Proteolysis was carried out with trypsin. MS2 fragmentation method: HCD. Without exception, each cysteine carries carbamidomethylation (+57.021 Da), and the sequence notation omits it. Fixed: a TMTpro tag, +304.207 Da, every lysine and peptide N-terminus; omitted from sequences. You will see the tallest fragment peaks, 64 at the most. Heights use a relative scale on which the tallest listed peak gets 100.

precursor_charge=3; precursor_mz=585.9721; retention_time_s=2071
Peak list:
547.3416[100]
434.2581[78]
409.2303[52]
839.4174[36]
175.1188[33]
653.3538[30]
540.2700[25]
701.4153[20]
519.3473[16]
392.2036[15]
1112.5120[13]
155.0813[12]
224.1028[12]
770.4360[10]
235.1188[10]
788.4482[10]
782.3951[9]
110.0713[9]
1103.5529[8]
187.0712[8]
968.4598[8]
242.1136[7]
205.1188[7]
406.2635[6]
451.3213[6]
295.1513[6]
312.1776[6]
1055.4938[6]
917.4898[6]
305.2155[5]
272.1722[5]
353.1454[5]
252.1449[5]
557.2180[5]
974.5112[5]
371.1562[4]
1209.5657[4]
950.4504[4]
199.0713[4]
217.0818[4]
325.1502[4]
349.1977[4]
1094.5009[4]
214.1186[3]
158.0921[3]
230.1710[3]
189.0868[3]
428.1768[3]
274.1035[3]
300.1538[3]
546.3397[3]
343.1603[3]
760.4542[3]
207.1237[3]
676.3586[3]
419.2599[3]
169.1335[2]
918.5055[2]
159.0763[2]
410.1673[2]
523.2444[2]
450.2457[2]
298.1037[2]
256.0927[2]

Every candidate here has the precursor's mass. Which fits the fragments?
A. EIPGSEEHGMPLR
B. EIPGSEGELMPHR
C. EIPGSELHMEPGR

Best fit: B
How many b and y ions does each candidate match? 11 for A, 19 for B and 11 for C.

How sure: almost certain, 99%
Matched peaks: y1 at 175.1188 | y2 at 312.1776 | y3 at 409.2303 | y3(2+) at 205.1188 | y4 at 540.2700 | y5 at 653.3538 | y6 at 782.3951 | y7 at 839.4174 | y8 at 968.4598 | y9 at 1055.4938 | y10 at 1112.5120 | y11 at 1209.5657 | b1 at 434.2581 | b2 at 547.3416 | b4 at 701.4153 | b5 at 788.4482 | b6 at 917.4898 | b7 at 974.5112 | b8 at 1103.5529 | y1-17 at 158.0921 | y2-17 at 295.1513 | y3-17 at 392.2036 | y4-17 at 523.2444 | y8-18 at 950.4504 | y10-18 at 1094.5009 | b5-18 at 770.4360 | a1 at 406.2635 | a2 at 519.3473 | a5 at 760.4542 | int. PG at 155.0813 | int. EG-28 at 159.0763 | int. EG at 187.0712 | int. SE-28 at 189.0868 | int. SE-18 at 199.0713 | int. PH-28 at 207.1237 | int. SE at 217.0818 | int. PGS-18 at 224.1028 | int. PH at 235.1188 | int. PGS at 242.1136 | int. GSE-18 at 256.0927 | int. GSE at 274.1035 | int. GEL at 300.1538 | int. PGSE at 371.1562 | int. PGSEG at 428.1768 | int. PGSEGE at 557.2180 | Imm-H at 110.0713 | tag ion at 305.2155